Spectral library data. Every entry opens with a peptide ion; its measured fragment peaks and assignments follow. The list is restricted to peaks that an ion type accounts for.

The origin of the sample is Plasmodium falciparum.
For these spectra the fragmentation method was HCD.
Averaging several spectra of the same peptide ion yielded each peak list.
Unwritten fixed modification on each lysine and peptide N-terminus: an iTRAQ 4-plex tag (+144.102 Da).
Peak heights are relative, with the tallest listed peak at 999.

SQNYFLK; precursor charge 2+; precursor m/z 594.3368
{136.076, 100} Y immonium
{145.108, 334} intact tag
{204.146, 124} a1
{232.141, 192} b1
{243.109, 40} internal-QN
{274.188, 24} y1-NH3
{291.215, 999} y1
{332.205, 42} a2
{342.190, 29} b2-H2O
{360.199, 98} b2
{404.299, 627} y2
{406.172, 38} internal-QNY
{425.182, 54} internal-NYF
{446.248, 80} a3
{474.243, 352} b3
{551.368, 507} y3
{585.331, 110} prec-H2O^2+
{585.825, 315} prec-NH3^2+
{609.312, 214} a4
{637.306, 368} b4
{714.431, 225} y4
{756.378, 61} a5
{767.349, 23} b5-NH3
{784.374, 175} b5
{811.448, 35} y5-NH3
{828.474, 186} y5
{897.459, 65} b6
{939.508, 82} y6-NH3
{956.532, 99} y6
Assignment confidence: high

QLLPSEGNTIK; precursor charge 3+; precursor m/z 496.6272
{101.071, 62} Q immonium
{102.055, 180} E immonium
{145.109, 171} intact tag
{245.174, 113} a1
{273.169, 114} b1
{291.216, 999} y1
{386.254, 228} b2
{404.301, 444} y2
{471.344, 76} a3
{499.339, 348} b3
{505.350, 58} y3
{665.416, 55} b5-H2O
Assignment confidence: high

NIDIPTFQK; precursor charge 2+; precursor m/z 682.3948
{145.109, 117} intact tag
{231.156, 21} a1
{259.152, 83} b1
{291.214, 234} y1
{372.236, 59} b2
{401.263, 72} y2-H2O
{402.246, 114} y2-NH3
{419.272, 30} y2
{487.263, 999} b3
{566.336, 124} y3
{572.354, 48} a4
{600.347, 322} b4
{667.386, 64} y4
{668.397, 23} y4 13C
{673.391, 38} prec-H2O^2+
{746.432, 37} y5-H2O
{747.419, 30} y5-NH3
{764.442, 609} y5
{877.525, 163} y6
{992.549, 39} y7
Assignment confidence: high

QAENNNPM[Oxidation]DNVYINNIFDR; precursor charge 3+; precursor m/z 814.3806
{136.076, 942} Y immonium
{145.108, 228} intact tag
{175.119, 594} y1
{200.140, 201} internal-IN-CO
{202.082, 139} internal-DN-CO
{212.103, 109} internal-NP
{216.098, 150} internal-EN-CO
{228.135, 273} internal-IN
{229.094, 357} internal-NN
{230.078, 246} internal-DN
{244.094, 177} internal-EN
{245.095, 191} internal-PM[Oxidation]
{273.168, 215} b1
{342.178, 196} internal-INN
{344.205, 103} b2
{360.122, 216} internal-PM[Oxidation]D
{437.215, 197} y3
{473.248, 263} b3
{474.166, 218} internal-NPM[Oxidation]D
{550.299, 109} y4
{573.235, 118} internal-PM[Oxidation]DNV
{587.291, 202} b4
{664.344, 159} y5
{701.335, 450} b5
{778.387, 521} y6
{798.352, 338} b6-NH3
{891.471, 494} y7
{1054.535, 999} y8
{1153.602, 129} y9
{1267.643, 116} y10
{1382.666, 132} y11
Assignment confidence: high